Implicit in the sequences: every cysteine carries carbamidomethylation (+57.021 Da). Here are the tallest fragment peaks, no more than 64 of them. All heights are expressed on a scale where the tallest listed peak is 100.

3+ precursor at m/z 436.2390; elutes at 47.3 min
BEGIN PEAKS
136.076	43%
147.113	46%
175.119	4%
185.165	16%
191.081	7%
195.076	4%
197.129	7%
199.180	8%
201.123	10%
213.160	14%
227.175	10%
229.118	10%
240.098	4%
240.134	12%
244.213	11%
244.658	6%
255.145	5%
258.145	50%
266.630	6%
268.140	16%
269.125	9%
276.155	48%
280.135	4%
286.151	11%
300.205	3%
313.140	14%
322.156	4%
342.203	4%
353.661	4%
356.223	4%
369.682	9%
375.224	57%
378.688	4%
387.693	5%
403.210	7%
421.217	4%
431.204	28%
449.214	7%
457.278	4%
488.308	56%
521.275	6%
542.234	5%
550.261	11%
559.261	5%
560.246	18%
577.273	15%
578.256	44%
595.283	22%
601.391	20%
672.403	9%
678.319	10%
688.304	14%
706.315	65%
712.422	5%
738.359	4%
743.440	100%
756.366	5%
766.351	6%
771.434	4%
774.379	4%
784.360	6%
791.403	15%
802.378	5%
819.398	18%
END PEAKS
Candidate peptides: {"ERYEQLLVEK": "confident"}
Mods: none; Chemical formula: C58H95N15O19; Monoisotopic mass: 1305.6929 Da; Mass error: +1.8 ppm; Intensity explained: 71%; Backbone bonds with an ion: 8 of 9; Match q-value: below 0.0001; Neutral mass: 1305.695 Da; Residues the ladder does not order: E1-R2
Marked peaks: 147.113 y1; 276.155 y2; 375.224 y3; 488.308 y4; 244.658 y4++; 601.391 y5; 286.151 b2; 449.214 b3; 578.256 b4; 706.315 b5; 353.661 b5++; 819.398 b6; 258.145 y2-H2O; 712.422 y6-NH3; 356.223 y6-H2O++; 268.140 b2-H2O; 269.125 b2-NH3; 431.204 b3-H2O; 560.246 b4-H2O; 688.304 b5-H2O; 802.378 b6-NH3; 421.217 a3; 550.261 a4; 678.319 a5; 791.403 a6; 185.165 internal LV-CO; 199.180 internal LL-CO; 201.123 internal VE-CO; 213.160 internal LV; 227.175 internal LL; 229.118 internal VE; 342.203 internal LVE; 577.273 internal RYEQ; 136.076 immonium Y

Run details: The sample was sourced from Entamoeba histolytica HM-1:IMSS. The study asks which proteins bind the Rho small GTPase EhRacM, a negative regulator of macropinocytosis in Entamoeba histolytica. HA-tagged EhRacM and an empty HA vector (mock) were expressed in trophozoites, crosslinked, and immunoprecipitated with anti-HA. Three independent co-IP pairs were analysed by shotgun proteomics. The sample: strain: HM-1:IMSS; material: trophozoites; genotype: empty vector (pEhEx-HA mock); treatment: DSP crosslinking; medium: BIS medium; extract: anti-HA co-immunoprecipitation eluate. The peptides result from digestion with trypsin. The instrument used was Orbitrap Fusion Lumos.